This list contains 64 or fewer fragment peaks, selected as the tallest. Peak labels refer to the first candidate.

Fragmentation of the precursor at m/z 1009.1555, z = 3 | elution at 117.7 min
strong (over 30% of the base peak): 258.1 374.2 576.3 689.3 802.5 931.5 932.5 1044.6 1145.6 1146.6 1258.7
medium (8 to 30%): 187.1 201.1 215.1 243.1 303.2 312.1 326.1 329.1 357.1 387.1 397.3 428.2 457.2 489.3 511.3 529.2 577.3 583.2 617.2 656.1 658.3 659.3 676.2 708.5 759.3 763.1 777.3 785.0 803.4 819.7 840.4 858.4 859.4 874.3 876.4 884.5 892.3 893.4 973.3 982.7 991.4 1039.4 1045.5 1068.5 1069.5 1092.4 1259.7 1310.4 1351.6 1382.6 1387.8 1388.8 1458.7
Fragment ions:
m/z 931.5: y9
m/z 1145.6: y11
m/z 576.3: y6
m/z 689.3: y7
m/z 1044.6: y10
m/z 1146.6: y11 13C
m/z 802.5: y8
m/z 1258.7: y12
m/z 932.5: y9 13C
m/z 374.2: y4
m/z 258.1: a3
m/z 991.4: b10 or b20++
m/z 489.3: y5
m/z 303.2: y3
m/z 1045.5: y10 13C
m/z 1259.7: y12 13C
m/z 858.4: y17++ or b9-H2O
m/z 676.2: b7
m/z 876.4: b9
m/z 1387.8: y13
m/z 777.3: b8
m/z 759.3: b8-H2O
m/z 577.3: y6 13C
m/z 511.3: b6-H2O
m/z 803.4: y8 13C
m/z 428.2: b5
m/z 658.3: b7-H2O
m/z 529.2: b6
m/z 357.1: b4
m/z 329.1: a4
m/z 1388.8: y13 13C
m/z 884.5: b18++
m/z 819.7: b17++
m/z 1310.4: b13
m/z 1458.7: y14
Top candidate: VGEAATFTVDCSEAGEAELTIEILSDAGVK - 99%
Modified residues: none; Formula: C129H209N31O50S; Theoretical neutral mass: 3024.4485 Da; Cleavages seen: 19 of 29; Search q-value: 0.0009; Source protein: Filamin-C (FLNC, Q14315); Order not shown by the fragments: V1-A4, D10-E13, A14-E16, G28-K30

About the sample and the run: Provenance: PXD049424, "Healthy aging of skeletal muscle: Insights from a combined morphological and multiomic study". Sample: Homo sapiens. Conditions of this sample: material: skeletal muscle biopsy; clinical group: healthy (no neuromuscular disorder); extract: whole tissue protein lysate, tryptic digest. Digest: trypsin. The instrument in this experiment was Orbitrap Fusion Lumos; ions were fragmented by HCD. Fragment masses are of low resolution, good to about 0.5 m/z.